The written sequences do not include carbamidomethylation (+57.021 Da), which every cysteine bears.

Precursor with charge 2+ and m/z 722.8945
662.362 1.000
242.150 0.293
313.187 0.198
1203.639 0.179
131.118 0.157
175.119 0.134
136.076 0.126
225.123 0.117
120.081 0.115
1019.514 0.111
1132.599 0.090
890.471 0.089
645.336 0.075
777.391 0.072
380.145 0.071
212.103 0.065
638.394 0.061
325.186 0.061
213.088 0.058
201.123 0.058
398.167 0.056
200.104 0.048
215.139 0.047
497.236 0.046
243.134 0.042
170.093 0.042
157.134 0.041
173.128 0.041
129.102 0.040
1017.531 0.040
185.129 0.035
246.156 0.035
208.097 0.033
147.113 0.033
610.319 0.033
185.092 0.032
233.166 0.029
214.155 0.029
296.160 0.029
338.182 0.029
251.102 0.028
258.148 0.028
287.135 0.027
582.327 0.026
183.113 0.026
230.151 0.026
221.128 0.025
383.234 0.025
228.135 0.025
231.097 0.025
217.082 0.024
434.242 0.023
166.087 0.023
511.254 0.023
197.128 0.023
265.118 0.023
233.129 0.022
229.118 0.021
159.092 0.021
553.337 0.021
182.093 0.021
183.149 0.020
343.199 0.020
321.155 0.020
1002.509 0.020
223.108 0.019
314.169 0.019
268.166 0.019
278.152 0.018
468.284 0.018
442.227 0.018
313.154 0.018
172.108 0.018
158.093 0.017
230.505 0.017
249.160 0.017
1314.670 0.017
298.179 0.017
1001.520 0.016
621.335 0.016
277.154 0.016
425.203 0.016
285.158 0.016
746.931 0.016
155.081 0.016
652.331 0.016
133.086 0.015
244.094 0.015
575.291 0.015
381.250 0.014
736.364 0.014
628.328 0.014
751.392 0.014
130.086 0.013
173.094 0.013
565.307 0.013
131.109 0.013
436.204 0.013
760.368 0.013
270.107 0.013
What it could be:
1. IQALELDPNLYR, near certain
Modifications: none; Elemental formula: C65H105N17O20; Error: +1.6 ppm; Share of listed intensity explained: 65%; Bonds covered: 9 of 11; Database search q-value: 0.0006; Protein: Myosin-14 (MYH14, Q7Z406); Organism: Homo sapiens; Precursor neutral mass: 1443.774 Da; Cleavage: one end was not made by the enzyme; Stretches of unproven order: I1-Q2, N9-L10
Labelled peaks: imm. Y = 136.076; internal-AL-CO = 157.134; y1-NH3 = 158.093; internal-QA-CO = 172.108; y1 = 175.119; internal-DP-CO = 185.092; internal-AL = 185.129; internal-QA = 200.104; internal-LD-CO = 201.123; internal-PN = 212.103; internal-DP = 213.088; a2 = 214.155; internal-LE-CO = 215.139; b2-NH3 = 225.123; internal-NL = 228.135; internal-LD = 229.118; b2 = 242.150; internal-LE = 243.134; internal-LY-CO = 249.160; internal-LY = 277.154; b3-NH3 = 296.160; b3 = 313.187; internal-ALE = 314.169; y2-NH3 = 321.155; internal-PNL = 325.186; y2 = 338.182; y3-NH3 = 434.242; internal-QALE = 442.227; y4 = 565.307; y5-NH3 = 645.336; y5 = 662.362; y6-NH3 = 760.368; y6 = 777.391; y7 = 890.471; y8 = 1019.514; y9 = 1132.599; y10 = 1203.639; y11-NH3 = 1314.670

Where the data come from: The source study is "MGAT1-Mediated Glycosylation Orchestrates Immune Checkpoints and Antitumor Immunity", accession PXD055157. The biological material was derived from Homo sapiens. NP-40 lysis, anti-Flag M2 immunopurification, 3×Flag peptide elution, on-bead LysC/trypsin digestion, HLB desalting; Evosep LC on CSH C18 column, Q Exactive Plus DDA (top 20, HCD). Experimental condition: strain: MDA-MB-468; material: cell lysate; extract: anti-Flag immunopurification, on-bead digest. Enzyme: trypsin. Acquired on Q Exactive Plus with HCD.